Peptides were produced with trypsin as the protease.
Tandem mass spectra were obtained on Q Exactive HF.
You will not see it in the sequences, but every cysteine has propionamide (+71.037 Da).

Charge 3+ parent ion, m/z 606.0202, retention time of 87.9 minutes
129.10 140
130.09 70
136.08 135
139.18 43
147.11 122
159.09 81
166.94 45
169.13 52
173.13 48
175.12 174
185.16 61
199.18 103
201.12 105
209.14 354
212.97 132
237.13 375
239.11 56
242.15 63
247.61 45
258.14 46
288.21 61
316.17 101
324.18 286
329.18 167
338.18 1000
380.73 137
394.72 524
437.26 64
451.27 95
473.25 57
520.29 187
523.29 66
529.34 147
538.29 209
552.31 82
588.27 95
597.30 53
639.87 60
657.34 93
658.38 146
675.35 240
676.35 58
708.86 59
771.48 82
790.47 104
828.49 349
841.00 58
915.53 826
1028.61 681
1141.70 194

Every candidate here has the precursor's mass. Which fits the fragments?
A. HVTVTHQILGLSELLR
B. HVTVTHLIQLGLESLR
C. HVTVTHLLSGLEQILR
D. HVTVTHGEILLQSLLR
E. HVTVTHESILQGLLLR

HVTVTHLLSGLEQILR (C). Matches (b and y ions) = 9 for A, 13 for B, 18 for C, 9 for D and 9 for E.

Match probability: 99%
Interpreted peaks: int. VT-CO 173.13, y1 175.12, int. VT 201.12, a2 209.14, b2 237.13, int. TH 239.11, int. QI 242.15, int. LSG 258.14, y2 288.21, b6-H2O^2+ 329.18, b3 338.18, b7^2+ 394.72, b8^2+ 451.27, b5-H2O 520.29, b10^2+ 523.29, y4 529.34, b5 538.29, y11^2+ 639.87, b6-H2O 657.34, y5 658.38, b6 675.35, y6 771.48, y14^2+ 790.47, y7 828.49, y8 915.53, y9 1028.61, y10 1141.70